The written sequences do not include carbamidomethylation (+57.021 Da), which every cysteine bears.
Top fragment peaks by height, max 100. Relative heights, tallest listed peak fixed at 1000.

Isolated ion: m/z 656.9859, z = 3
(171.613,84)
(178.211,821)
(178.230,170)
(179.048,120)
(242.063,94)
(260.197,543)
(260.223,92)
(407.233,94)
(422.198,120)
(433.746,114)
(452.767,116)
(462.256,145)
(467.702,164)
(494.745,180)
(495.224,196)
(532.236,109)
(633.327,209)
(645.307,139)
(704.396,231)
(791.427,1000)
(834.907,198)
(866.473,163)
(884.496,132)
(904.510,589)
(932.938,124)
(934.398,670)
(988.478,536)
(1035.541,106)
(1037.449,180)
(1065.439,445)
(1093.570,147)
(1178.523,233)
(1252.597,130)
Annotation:
m/z 260.197: y2
m/z 462.256: y4
m/z 467.702: b7^2
m/z 532.236: SK(gg)SD internal
m/z 704.396: y5
m/z 791.427: y6
m/z 834.907: y13^2
m/z 904.510: y7
m/z 934.398: b7
m/z 1035.541: y8
m/z 1037.449: a8
m/z 1065.439: b8
m/z 1178.523: b9
m/z 1252.597: y10
Hits:
  NWRPYCGMLSK(gg)SDIK [almost certain, 99%]
Modifications: a diglycine remnant of ubiquitin on K11
Mass error: +0.7 ppm
Intensity explained: 56%
Bond coverage: 8 of 14
Protein: Exosome complex exonuclease RRP44 (DIS3, Q9Y2L1)
Position in protein: 352-366
Organism: Homo sapiens
Neutral mass: 1967.936 Da
Residues whose order the peaks leave open: N1-W2, R3-Y5, C6-G7, S12-D13, I14-K15

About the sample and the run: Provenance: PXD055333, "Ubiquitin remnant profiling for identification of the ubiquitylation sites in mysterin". Sample source (organism): Homo sapiens. Conditions of this sample: strain: HEK293T; material: cells; genotype: mysterin RING finger mutant (H4014N) overexpression; extract: K-ε-GG ubiquitin remnant peptide enrichment. Peptides were produced with trypsin as the protease. Fragmentation was carried out by HCD, with Orbitrap Fusion Lumos as the instrument.